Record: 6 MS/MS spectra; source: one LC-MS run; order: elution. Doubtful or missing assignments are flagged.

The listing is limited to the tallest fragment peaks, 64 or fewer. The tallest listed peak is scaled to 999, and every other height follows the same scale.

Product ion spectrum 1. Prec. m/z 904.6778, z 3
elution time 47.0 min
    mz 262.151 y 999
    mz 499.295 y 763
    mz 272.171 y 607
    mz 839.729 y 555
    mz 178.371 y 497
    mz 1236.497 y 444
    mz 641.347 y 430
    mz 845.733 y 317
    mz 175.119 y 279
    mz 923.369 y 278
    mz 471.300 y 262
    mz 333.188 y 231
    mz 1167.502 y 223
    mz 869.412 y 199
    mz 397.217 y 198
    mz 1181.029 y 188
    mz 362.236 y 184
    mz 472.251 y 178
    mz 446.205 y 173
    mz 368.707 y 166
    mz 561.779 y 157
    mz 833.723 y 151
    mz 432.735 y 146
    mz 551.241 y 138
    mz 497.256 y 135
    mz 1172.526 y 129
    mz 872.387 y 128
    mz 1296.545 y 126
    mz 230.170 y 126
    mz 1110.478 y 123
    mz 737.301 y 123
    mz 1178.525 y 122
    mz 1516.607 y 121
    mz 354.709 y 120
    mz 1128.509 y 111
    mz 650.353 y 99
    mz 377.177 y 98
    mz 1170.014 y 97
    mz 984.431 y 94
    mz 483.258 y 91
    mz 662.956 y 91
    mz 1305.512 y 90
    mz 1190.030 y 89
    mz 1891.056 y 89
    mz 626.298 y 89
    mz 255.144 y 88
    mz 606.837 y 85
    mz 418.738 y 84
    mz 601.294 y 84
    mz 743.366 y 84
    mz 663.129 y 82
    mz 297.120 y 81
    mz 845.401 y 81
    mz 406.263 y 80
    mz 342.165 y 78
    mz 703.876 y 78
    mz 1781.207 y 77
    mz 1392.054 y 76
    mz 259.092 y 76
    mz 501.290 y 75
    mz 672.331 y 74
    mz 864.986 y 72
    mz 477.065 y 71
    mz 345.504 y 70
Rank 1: [TMTpro]-GHPS[Phospho]AGAEEEGGS[Phospho]DGS[Phospho]AAEAEPR 0.98
Peak labels:
    mz 262.151 y 999 annotation unassigned
    mz 499.295 y 763 annotation b2+
    mz 272.171 y 607 annotation y2+
    mz 839.729 y 555 annotation unassigned
    mz 178.371 y 497 annotation unassigned
    mz 1236.497 y 444 annotation unassigned
    mz 641.347 y 430 annotation unassigned
    mz 845.733 y 317 annotation unassigned
    mz 175.119 y 279 annotation y1+
    mz 923.369 y 278 annotation unassigned
    mz 471.300 y 262 annotation a2+
    mz 333.188 y 231 annotation b4-H3PO4++
    mz 1167.502 y 223 annotation unassigned
    mz 869.412 y 199 annotation y9-H3PO4+
    mz 397.217 y 198 annotation b6-H3PO4++
    mz 1181.029 y 188 annotation unassigned
    mz 362.236 y 184 annotation b1+
    mz 472.251 y 178 annotation y4+
    mz 446.205 y 173 annotation b6++
    mz 368.707 y 166 annotation b5-H3PO4++
    mz 561.779 y 157 annotation b9-H3PO4++
    mz 833.723 y 151 annotation unassigned
    mz 432.735 y 146 annotation b7-H3PO4++
    mz 551.241 y 138 annotation unassigned
    mz 497.256 y 135 annotation b8-H3PO4++
    mz 1172.526 y 129 annotation unassigned
    mz 872.387 y 128 annotation unassigned
    mz 1296.545 y 126 annotation unassigned
    mz 230.170 y 126 annotation unassigned
    mz 1110.478 y 123 annotation unassigned
    mz 737.301 y 123 annotation unassigned
    mz 1178.525 y 122 annotation unassigned
    mz 1516.607 y 121 annotation unassigned
    mz 354.709 y 120 annotation unassigned
    mz 1128.509 y 111 annotation unassigned
    mz 650.353 y 99 annotation unassigned
    mz 377.177 y 98 annotation unassigned
    mz 1170.014 y 97 annotation unassigned
    mz 984.431 y 94 annotation y10-H3PO4+
    mz 483.258 y 91 annotation unassigned
    mz 662.956 y 91 annotation unassigned
    mz 1305.512 y 90 annotation unassigned
    mz 1190.030 y 89 annotation unassigned
    mz 1891.056 y 89 annotation unassigned
    mz 626.298 y 89 annotation b10-H3PO4++
    mz 255.144 y 88 annotation y2-NH3+
    mz 606.837 y 85 annotation unassigned
    mz 418.738 y 84 annotation unassigned
    mz 601.294 y 84 annotation y5+
    mz 743.366 y 84 annotation y7+
    mz 663.129 y 82 annotation unassigned
    mz 297.120 y 81 annotation unassigned
    mz 845.401 y 81 annotation unassigned
    mz 406.263 y 80 annotation unassigned
    mz 342.165 y 78 annotation unassigned
    mz 703.876 y 78 annotation unassigned
    mz 1781.207 y 77 annotation unassigned
    mz 1392.054 y 76 annotation unassigned
    mz 259.092 y 76 annotation unassigned
    mz 501.290 y 75 annotation unassigned
    mz 672.331 y 74 annotation y6+
    mz 864.986 y 72 annotation unassigned
    mz 477.065 y 71 annotation unassigned
    mz 345.504 y 70 annotation unassigned

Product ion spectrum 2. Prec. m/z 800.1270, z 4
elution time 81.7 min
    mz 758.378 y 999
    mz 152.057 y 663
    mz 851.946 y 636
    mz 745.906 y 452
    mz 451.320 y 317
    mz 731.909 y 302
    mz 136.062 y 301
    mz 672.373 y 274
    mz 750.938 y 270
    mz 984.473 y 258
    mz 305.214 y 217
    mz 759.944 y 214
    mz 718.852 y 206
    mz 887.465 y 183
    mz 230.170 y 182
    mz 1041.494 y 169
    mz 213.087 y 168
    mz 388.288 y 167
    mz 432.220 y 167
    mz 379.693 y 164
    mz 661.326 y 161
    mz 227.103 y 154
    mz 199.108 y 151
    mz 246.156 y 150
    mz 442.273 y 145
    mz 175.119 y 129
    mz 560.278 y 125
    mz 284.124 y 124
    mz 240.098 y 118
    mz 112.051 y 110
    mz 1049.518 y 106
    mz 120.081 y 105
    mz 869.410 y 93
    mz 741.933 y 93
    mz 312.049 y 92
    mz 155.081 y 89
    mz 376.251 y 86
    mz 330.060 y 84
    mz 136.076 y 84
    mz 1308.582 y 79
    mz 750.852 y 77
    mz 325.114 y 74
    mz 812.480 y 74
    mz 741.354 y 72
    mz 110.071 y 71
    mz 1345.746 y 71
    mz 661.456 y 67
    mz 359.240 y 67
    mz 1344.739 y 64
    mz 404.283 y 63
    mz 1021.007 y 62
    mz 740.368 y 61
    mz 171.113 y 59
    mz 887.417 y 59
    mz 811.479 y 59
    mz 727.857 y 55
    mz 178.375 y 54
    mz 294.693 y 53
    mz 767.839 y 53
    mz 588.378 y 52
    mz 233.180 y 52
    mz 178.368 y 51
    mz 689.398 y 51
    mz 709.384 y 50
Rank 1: [TMTpro]-HIVERPYSGFPDASS[Phospho]EGPEPTQGEAR 0.55 / [TMTpro]-HIVERPYSGFPDAS[Phospho]SEGPEPTQGEAR 0.40
Same sequence; the site is what is uncertain.
Peak labels (best match):
    mz 758.378 y 999 annotation y7+
    mz 152.057 y 663 annotation unassigned
    mz 851.946 y 636 annotation b12++
    mz 745.906 y 452 annotation b10++
    mz 451.320 y 317 annotation unassigned
    mz 731.909 y 302 annotation unassigned
    mz 136.062 y 301 annotation unassigned
    mz 672.373 y 274 annotation b9++
    mz 750.938 y 270 annotation unassigned
    mz 984.473 y 258 annotation y9+
    mz 305.214 y 217 annotation intact tag
    mz 759.944 y 214 annotation unassigned
    mz 718.852 y 206 annotation unassigned
    mz 887.465 y 183 annotation b13++
    mz 230.170 y 182 annotation unassigned
    mz 1041.494 y 169 annotation y10+
    mz 213.087 y 168 annotation internal-PD
    mz 388.288 y 167 annotation unassigned
    mz 432.220 y 167 annotation y4+
    mz 379.693 y 164 annotation y7++
    mz 661.326 y 161 annotation y6+
    mz 227.103 y 154 annotation internal-PE
    mz 199.108 y 151 annotation internal-PT
    mz 246.156 y 150 annotation y2+
    mz 442.273 y 145 annotation b1+
    mz 175.119 y 129 annotation y1+
    mz 560.278 y 125 annotation y5+
    mz 284.124 y 124 annotation internal-PDA
    mz 240.098 y 118 annotation unassigned
    mz 112.051 y 110 annotation unassigned
    mz 1049.518 y 106 annotation unassigned
    mz 120.081 y 105 annotation imm. F
    mz 869.410 y 93 annotation y8-H2O+
    mz 741.933 y 93 annotation unassigned
    mz 312.049 y 92 annotation unassigned
    mz 155.081 y 89 annotation internal-GP
    mz 376.251 y 86 annotation unassigned
    mz 330.060 y 84 annotation unassigned
    mz 136.076 y 84 annotation imm. Y
    mz 1308.582 y 79 annotation unassigned
    mz 750.852 y 77 annotation unassigned
    mz 325.114 y 74 annotation unassigned
    mz 812.480 y 74 annotation unassigned
    mz 741.354 y 72 annotation y7-NH3+
    mz 110.071 y 71 annotation imm. H
    mz 1345.746 y 71 annotation unassigned
    mz 661.456 y 67 annotation unassigned
    mz 359.240 y 67 annotation unassigned
    mz 1344.739 y 64 annotation unassigned
    mz 404.283 y 63 annotation unassigned
    mz 1021.007 y 62 annotation unassigned
    mz 740.368 y 61 annotation y7-H2O+
    mz 171.113 y 59 annotation internal-PT-CO
    mz 887.417 y 59 annotation y8+
    mz 811.479 y 59 annotation unassigned
    mz 727.857 y 55 annotation unassigned
    mz 178.375 y 54 annotation unassigned
    mz 294.693 y 53 annotation unassigned
    mz 767.839 y 53 annotation unassigned
    mz 588.378 y 52 annotation unassigned
    mz 233.180 y 52 annotation unassigned
    mz 178.368 y 51 annotation unassigned
    mz 689.398 y 51 annotation unassigned
    mz 709.384 y 50 annotation unassigned

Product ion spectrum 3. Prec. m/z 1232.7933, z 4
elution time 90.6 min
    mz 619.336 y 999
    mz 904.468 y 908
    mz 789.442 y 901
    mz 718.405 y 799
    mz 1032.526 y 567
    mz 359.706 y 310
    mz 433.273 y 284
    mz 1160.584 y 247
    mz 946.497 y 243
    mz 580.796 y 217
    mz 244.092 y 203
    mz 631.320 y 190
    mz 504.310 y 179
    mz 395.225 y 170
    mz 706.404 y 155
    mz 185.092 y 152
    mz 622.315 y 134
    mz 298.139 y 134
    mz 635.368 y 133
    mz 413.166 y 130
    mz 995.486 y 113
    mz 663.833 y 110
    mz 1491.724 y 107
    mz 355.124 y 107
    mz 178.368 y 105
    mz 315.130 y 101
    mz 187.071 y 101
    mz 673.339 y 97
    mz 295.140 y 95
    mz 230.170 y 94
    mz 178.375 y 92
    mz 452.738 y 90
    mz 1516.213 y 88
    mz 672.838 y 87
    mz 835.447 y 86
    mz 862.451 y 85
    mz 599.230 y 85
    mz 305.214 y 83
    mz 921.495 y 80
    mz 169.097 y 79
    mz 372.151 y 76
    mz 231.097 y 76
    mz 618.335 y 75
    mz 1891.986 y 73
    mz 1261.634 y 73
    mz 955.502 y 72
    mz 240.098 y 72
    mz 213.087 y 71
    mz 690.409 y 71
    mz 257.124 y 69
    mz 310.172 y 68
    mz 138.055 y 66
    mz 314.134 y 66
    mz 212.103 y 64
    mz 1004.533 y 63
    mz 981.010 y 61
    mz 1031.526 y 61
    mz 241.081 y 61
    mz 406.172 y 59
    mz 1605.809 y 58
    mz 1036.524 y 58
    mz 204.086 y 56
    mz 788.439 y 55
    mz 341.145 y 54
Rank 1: [TMTpro]-QADVADQQTTELPAENGETENQS[Phospho]PAS[Phospho]EEEK[TMTpro]EAK[TMTpro]S[Phospho]D 0.45 / [TMTpro]-QADVADQQTTELPAENGET[Phospho]ENQS[Phospho]PASEEEK[TMTpro]EAK[TMTpro]S[Phospho]D 0.20 / [TMTpro]-QADVADQQTT[Phospho]ELPAENGETENQS[Phospho]PASEEEK[TMTpro]EAK[TMTpro]S[Phospho]D 0.10
Same sequence; the site is what is uncertain.
Peak labels (best match):
    mz 619.336 y 999 annotation b3+
    mz 904.468 y 908 annotation b6+
    mz 789.442 y 901 annotation b5+
    mz 718.405 y 799 annotation b4+
    mz 1032.526 y 567 annotation b7+
    mz 359.706 y 310 annotation unassigned
    mz 433.273 y 284 annotation b1+
    mz 1160.584 y 247 annotation b8+
    mz 946.497 y 243 annotation unassigned
    mz 580.796 y 217 annotation unassigned
    mz 244.092 y 203 annotation internal-DQ
    mz 631.320 y 190 annotation unassigned
    mz 504.310 y 179 annotation b2+
    mz 395.225 y 170 annotation unassigned
    mz 706.404 y 155 annotation y4-H3PO4+
    mz 185.092 y 152 annotation unassigned
    mz 622.315 y 134 annotation unassigned
    mz 298.139 y 134 annotation internal-PAE
    mz 635.368 y 133 annotation y3-H3PO4+
    mz 413.166 y 130 annotation unassigned
    mz 995.486 y 113 annotation y12-H3PO4++
    mz 663.833 y 110 annotation unassigned
    mz 1491.724 y 107 annotation b11+
    mz 355.124 y 107 annotation unassigned
    mz 178.368 y 105 annotation unassigned
    mz 315.130 y 101 annotation internal-ADQ
    mz 187.071 y 101 annotation internal-AD
    mz 673.339 y 97 annotation unassigned
    mz 295.140 y 95 annotation unassigned
    mz 230.170 y 94 annotation unassigned
    mz 178.375 y 92 annotation unassigned
    mz 452.738 y 90 annotation unassigned
    mz 1516.213 y 88 annotation unassigned
    mz 672.838 y 87 annotation unassigned
    mz 835.447 y 86 annotation y5-H3PO4+
    mz 862.451 y 85 annotation unassigned
    mz 599.230 y 85 annotation unassigned
    mz 305.214 y 83 annotation intact tag
    mz 921.495 y 80 annotation unassigned
    mz 169.097 y 79 annotation internal-PA
    mz 372.151 y 76 annotation internal-DQQ
    mz 231.097 y 76 annotation internal-TE
    mz 618.335 y 75 annotation unassigned
    mz 1891.986 y 73 annotation unassigned
    mz 1261.634 y 73 annotation b9+
    mz 955.502 y 72 annotation unassigned
    mz 240.098 y 72 annotation unassigned
    mz 213.087 y 71 annotation internal-TE-H2O
    mz 690.409 y 71 annotation a4+
    mz 257.124 y 69 annotation internal-QQ
    mz 310.172 y 68 annotation unassigned
    mz 138.055 y 66 annotation unassigned
    mz 314.134 y 66 annotation unassigned
    mz 212.103 y 64 annotation unassigned
    mz 1004.533 y 63 annotation a7+
    mz 981.010 y 61 annotation unassigned
    mz 1031.526 y 61 annotation unassigned
    mz 241.081 y 61 annotation unassigned
    mz 406.172 y 59 annotation unassigned
    mz 1605.809 y 58 annotation y8-H2O+
    mz 1036.524 y 58 annotation unassigned
    mz 204.086 y 56 annotation unassigned
    mz 788.439 y 55 annotation unassigned
    mz 341.145 y 54 annotation unassigned

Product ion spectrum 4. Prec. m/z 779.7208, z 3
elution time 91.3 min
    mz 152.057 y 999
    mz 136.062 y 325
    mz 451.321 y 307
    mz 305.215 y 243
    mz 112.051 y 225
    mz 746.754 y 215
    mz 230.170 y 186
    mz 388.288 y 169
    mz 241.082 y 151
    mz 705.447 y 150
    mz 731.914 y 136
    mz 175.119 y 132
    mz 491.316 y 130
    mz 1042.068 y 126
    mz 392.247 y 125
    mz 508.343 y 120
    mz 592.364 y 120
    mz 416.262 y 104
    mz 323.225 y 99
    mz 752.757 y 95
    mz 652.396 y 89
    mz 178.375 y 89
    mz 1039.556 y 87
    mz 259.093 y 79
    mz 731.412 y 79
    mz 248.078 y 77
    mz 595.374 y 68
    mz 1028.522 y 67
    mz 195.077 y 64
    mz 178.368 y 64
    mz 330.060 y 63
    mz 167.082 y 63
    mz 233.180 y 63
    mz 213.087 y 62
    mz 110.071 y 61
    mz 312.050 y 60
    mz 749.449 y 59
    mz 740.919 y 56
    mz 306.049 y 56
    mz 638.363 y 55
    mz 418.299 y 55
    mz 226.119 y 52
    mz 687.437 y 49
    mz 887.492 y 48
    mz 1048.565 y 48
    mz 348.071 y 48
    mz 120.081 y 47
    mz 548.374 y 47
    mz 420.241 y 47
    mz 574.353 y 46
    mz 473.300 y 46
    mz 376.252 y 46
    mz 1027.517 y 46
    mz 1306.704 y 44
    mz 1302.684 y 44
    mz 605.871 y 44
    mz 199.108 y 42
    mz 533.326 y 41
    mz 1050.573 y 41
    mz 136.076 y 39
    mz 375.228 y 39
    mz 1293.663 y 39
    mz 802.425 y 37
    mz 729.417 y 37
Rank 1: [TMTpro]-SLSLPSDGTGDSS[Phospho]PGSGK[TMTpro] 0.40 / [TMTpro]-SLSLPS[Phospho]DGTGDSSPGSGK[TMTpro] 0.25 / [TMTpro]-SLSLPSDGTGDS[Phospho]SPGSGK[TMTpro] 0.15 / [TMTpro]-SLSLPSDGT[Phospho]GDSSPGSGK[TMTpro] 0.05
Same sequence; the site is what is uncertain.
Peak labels (best match):
    mz 152.057 y 999 annotation unassigned
    mz 136.062 y 325 annotation unassigned
    mz 451.321 y 307 annotation y1+
    mz 305.215 y 243 annotation intact tag
    mz 112.051 y 225 annotation unassigned
    mz 746.754 y 215 annotation unassigned
    mz 230.170 y 186 annotation unassigned
    mz 388.288 y 169 annotation unassigned
    mz 241.082 y 151 annotation unassigned
    mz 705.447 y 150 annotation b4+
    mz 731.914 y 136 annotation unassigned
    mz 175.119 y 132 annotation unassigned
    mz 491.316 y 130 annotation y2-NH3+
    mz 1042.068 y 126 annotation unassigned
    mz 392.247 y 125 annotation b1+
    mz 508.343 y 120 annotation y2+
    mz 592.364 y 120 annotation b3+
    mz 416.262 y 104 annotation unassigned
    mz 323.225 y 99 annotation unassigned
    mz 752.757 y 95 annotation unassigned
    mz 652.396 y 89 annotation y4+
    mz 178.375 y 89 annotation unassigned
    mz 1039.556 y 87 annotation unassigned
    mz 259.093 y 79 annotation unassigned
    mz 731.412 y 79 annotation unassigned
    mz 248.078 y 77 annotation unassigned
    mz 595.374 y 68 annotation y3+
    mz 1028.522 y 67 annotation unassigned
    mz 195.077 y 64 annotation unassigned
    mz 178.368 y 64 annotation unassigned
    mz 330.060 y 63 annotation unassigned
    mz 167.082 y 63 annotation unassigned
    mz 233.180 y 63 annotation unassigned
    mz 213.087 y 62 annotation unassigned
    mz 110.071 y 61 annotation unassigned
    mz 312.050 y 60 annotation unassigned
    mz 749.449 y 59 annotation y5+
    mz 740.919 y 56 annotation unassigned
    mz 306.049 y 56 annotation unassigned
    mz 638.363 y 55 annotation unassigned
    mz 418.299 y 55 annotation unassigned
    mz 226.119 y 52 annotation unassigned
    mz 687.437 y 49 annotation b4-H2O+
    mz 887.492 y 48 annotation unassigned
    mz 1048.565 y 48 annotation unassigned
    mz 348.071 y 48 annotation unassigned
    mz 120.081 y 47 annotation unassigned
    mz 548.374 y 47 annotation unassigned
    mz 420.241 y 47 annotation unassigned
    mz 574.353 y 46 annotation b3-H2O+
    mz 473.300 y 46 annotation unassigned
    mz 376.252 y 46 annotation unassigned
    mz 1027.517 y 46 annotation unassigned
    mz 1306.704 y 44 annotation unassigned
    mz 1302.684 y 44 annotation unassigned
    mz 605.871 y 44 annotation unassigned
    mz 199.108 y 42 annotation unassigned
    mz 533.326 y 41 annotation unassigned
    mz 1050.573 y 41 annotation unassigned
    mz 136.076 y 39 annotation unassigned
    mz 375.228 y 39 annotation y5++
    mz 1293.663 y 39 annotation unassigned
    mz 802.425 y 37 annotation unassigned
    mz 729.417 y 37 annotation unassigned

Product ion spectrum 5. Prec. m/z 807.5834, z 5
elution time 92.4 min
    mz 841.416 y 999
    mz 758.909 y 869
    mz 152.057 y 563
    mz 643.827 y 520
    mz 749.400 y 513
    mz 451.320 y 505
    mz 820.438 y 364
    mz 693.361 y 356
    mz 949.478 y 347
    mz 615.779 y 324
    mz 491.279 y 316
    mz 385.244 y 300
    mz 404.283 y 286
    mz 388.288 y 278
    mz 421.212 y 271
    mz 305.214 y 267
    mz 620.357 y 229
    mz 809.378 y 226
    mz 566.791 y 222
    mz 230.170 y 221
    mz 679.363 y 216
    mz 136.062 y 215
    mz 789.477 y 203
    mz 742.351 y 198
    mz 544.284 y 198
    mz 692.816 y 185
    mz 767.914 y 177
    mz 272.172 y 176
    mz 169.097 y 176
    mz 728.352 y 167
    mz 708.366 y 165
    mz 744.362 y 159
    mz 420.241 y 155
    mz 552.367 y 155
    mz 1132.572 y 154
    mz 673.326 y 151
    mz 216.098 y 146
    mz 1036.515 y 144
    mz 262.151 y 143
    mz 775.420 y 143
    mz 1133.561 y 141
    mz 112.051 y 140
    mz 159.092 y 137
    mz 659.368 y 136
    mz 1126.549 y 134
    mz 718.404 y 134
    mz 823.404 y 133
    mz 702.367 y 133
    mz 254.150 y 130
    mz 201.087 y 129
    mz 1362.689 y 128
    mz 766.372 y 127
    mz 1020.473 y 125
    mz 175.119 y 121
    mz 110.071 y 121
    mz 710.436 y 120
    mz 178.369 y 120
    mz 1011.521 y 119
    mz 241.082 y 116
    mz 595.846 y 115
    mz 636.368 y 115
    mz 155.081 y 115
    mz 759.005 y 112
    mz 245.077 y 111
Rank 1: [TMTpro]-VSEEAESQQWDTSK[TMTpro]GDQVS[Phospho]QN[Deamidated]GLPAEQGSPR 0.90
Peak labels:
    mz 841.416 y 999 annotation y8+
    mz 758.909 y 869 annotation unassigned
    mz 152.057 y 563 annotation unassigned
    mz 643.827 y 520 annotation unassigned
    mz 749.400 y 513 annotation b4+
    mz 451.320 y 505 annotation unassigned
    mz 820.438 y 364 annotation b5+
    mz 693.361 y 356 annotation unassigned
    mz 949.478 y 347 annotation b6+
    mz 615.779 y 324 annotation unassigned
    mz 491.279 y 316 annotation unassigned
    mz 385.244 y 300 annotation unassigned
    mz 404.283 y 286 annotation b1+
    mz 388.288 y 278 annotation unassigned
    mz 421.212 y 271 annotation y8++
    mz 305.214 y 267 annotation intact tag
    mz 620.357 y 229 annotation b3+
    mz 809.378 y 226 annotation unassigned
    mz 566.791 y 222 annotation unassigned
    mz 230.170 y 221 annotation unassigned
    mz 679.363 y 216 annotation unassigned
    mz 136.062 y 215 annotation unassigned
    mz 789.477 y 203 annotation unassigned
    mz 742.351 y 198 annotation unassigned
    mz 544.284 y 198 annotation y5+
    mz 692.816 y 185 annotation unassigned
    mz 767.914 y 177 annotation unassigned
    mz 272.172 y 176 annotation y2+
    mz 169.097 y 176 annotation unassigned
    mz 728.352 y 167 annotation unassigned
    mz 708.366 y 165 annotation unassigned
    mz 744.362 y 159 annotation y7+
    mz 420.241 y 155 annotation unassigned
    mz 552.367 y 155 annotation unassigned
    mz 1132.572 y 154 annotation unassigned
    mz 673.326 y 151 annotation y6+
    mz 216.098 y 146 annotation unassigned
    mz 1036.515 y 144 annotation b7+
    mz 262.151 y 143 annotation unassigned
    mz 775.420 y 143 annotation unassigned
    mz 1133.561 y 141 annotation unassigned
    mz 112.051 y 140 annotation unassigned
    mz 159.092 y 137 annotation imm. W
    mz 659.368 y 136 annotation unassigned
    mz 1126.549 y 134 annotation y11+
    mz 718.404 y 134 annotation unassigned
    mz 823.404 y 133 annotation y8-H2O+
    mz 702.367 y 133 annotation unassigned
    mz 254.150 y 130 annotation unassigned
    mz 201.087 y 129 annotation unassigned
    mz 1362.689 y 128 annotation unassigned
    mz 766.372 y 127 annotation unassigned
    mz 1020.473 y 125 annotation unassigned
    mz 175.119 y 121 annotation y1+
    mz 110.071 y 121 annotation unassigned
    mz 710.436 y 120 annotation unassigned
    mz 178.369 y 120 annotation unassigned
    mz 1011.521 y 119 annotation y10+
    mz 241.082 y 116 annotation unassigned
    mz 595.846 y 115 annotation unassigned
    mz 636.368 y 115 annotation unassigned
    mz 155.081 y 115 annotation unassigned
    mz 759.005 y 112 annotation unassigned
    mz 245.077 y 111 annotation unassigned

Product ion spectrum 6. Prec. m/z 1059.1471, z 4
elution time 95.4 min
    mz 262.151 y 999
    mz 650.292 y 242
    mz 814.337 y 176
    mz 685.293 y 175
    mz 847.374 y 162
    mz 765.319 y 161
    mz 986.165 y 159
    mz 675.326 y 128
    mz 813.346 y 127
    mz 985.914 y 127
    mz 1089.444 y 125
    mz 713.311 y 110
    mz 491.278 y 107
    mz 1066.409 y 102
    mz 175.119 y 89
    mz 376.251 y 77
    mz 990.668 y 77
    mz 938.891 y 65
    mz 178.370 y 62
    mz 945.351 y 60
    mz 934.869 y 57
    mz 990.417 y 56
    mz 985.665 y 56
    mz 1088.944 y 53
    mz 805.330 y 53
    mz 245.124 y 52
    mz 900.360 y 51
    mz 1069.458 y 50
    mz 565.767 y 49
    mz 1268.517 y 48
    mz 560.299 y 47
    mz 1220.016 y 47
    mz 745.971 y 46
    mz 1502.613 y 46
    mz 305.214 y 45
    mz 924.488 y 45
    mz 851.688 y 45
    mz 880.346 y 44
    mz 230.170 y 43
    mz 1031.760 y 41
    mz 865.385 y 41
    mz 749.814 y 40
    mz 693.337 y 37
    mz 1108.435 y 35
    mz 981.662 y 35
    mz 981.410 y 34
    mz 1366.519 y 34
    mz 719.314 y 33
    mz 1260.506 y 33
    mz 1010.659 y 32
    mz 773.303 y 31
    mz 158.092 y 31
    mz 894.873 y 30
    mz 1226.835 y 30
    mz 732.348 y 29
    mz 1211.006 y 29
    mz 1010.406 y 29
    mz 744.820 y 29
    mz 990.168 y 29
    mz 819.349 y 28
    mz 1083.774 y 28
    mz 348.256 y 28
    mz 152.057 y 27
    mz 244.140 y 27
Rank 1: [TMTpro]-ADS[Phospho]DGDLS[Phospho]ENDDGAGDLRS[Phospho]GDEEFRGEDDLC[Carbamidomethyl]DSR 0.98
Peak labels:
    mz 262.151 y 999 annotation y2+
    mz 650.292 y 242 annotation y5+
    mz 814.337 y 176 annotation y13++
    mz 685.293 y 175 annotation y11++
    mz 847.374 y 162 annotation b6-H3PO4+
    mz 765.319 y 161 annotation y6+
    mz 986.165 y 159 annotation unassigned
    mz 675.326 y 128 annotation b4-H3PO4+
    mz 813.346 y 127 annotation unassigned
    mz 985.914 y 127 annotation unassigned
    mz 1089.444 y 125 annotation unassigned
    mz 713.311 y 110 annotation unassigned
    mz 491.278 y 107 annotation b2+
    mz 1066.409 y 102 annotation y9+
    mz 175.119 y 89 annotation y1+
    mz 376.251 y 77 annotation b1+
    mz 990.668 y 77 annotation unassigned
    mz 938.891 y 65 annotation unassigned
    mz 178.370 y 62 annotation unassigned
    mz 945.351 y 60 annotation b6+
    mz 934.869 y 57 annotation y16-H3PO4++
    mz 990.417 y 56 annotation unassigned
    mz 985.665 y 56 annotation unassigned
    mz 1088.944 y 53 annotation unassigned
    mz 805.330 y 53 annotation y13-H2O++
    mz 245.124 y 52 annotation y2-NH3+
    mz 900.360 y 51 annotation y15++
    mz 1069.458 y 50 annotation y18-H3PO4++
    mz 565.767 y 49 annotation unassigned
    mz 1268.517 y 48 annotation unassigned
    mz 560.299 y 47 annotation b3-H3PO4+
    mz 1220.016 y 47 annotation unassigned
    mz 745.971 y 46 annotation y18+++
    mz 1502.613 y 46 annotation unassigned
    mz 305.214 y 45 annotation intact tag
    mz 924.488 y 45 annotation unassigned
    mz 851.688 y 45 annotation unassigned
    mz 880.346 y 44 annotation y7+
    mz 230.170 y 43 annotation unassigned
    mz 1031.760 y 41 annotation unassigned
    mz 865.385 y 41 annotation unassigned
    mz 749.814 y 40 annotation y12++
    mz 693.337 y 37 annotation unassigned
    mz 1108.435 y 35 annotation unassigned
    mz 981.662 y 35 annotation unassigned
    mz 981.410 y 34 annotation unassigned
    mz 1366.519 y 34 annotation unassigned
    mz 719.314 y 33 annotation unassigned
    mz 1260.506 y 33 annotation unassigned
    mz 1010.659 y 32 annotation unassigned
    mz 773.303 y 31 annotation b4+
    mz 158.092 y 31 annotation y1-NH3+
    mz 894.873 y 30 annotation unassigned
    mz 1226.835 y 30 annotation unassigned
    mz 732.348 y 29 annotation b5-H3PO4+
    mz 1211.006 y 29 annotation unassigned
    mz 1010.406 y 29 annotation unassigned
    mz 744.820 y 29 annotation unassigned
    mz 990.168 y 29 annotation unassigned
    mz 819.349 y 28 annotation unassigned
    mz 1083.774 y 28 annotation unassigned
    mz 348.256 y 28 annotation a1+
    mz 152.057 y 27 annotation unassigned
    mz 244.140 y 27 annotation y2-H2O+

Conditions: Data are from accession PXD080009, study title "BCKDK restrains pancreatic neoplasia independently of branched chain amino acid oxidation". Sampled organism(s): Mus musculus. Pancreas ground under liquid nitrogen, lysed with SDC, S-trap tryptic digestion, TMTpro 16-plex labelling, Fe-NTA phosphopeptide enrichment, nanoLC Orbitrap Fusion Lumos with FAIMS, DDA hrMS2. Sample details: material: pancreas tissue; extract: phosphopeptide enrichment (Fe-NTA). Proteins were subjected to digestion with trypsin. Precursors were fragmented using HCD; instrument: Orbitrap Fusion Lumos.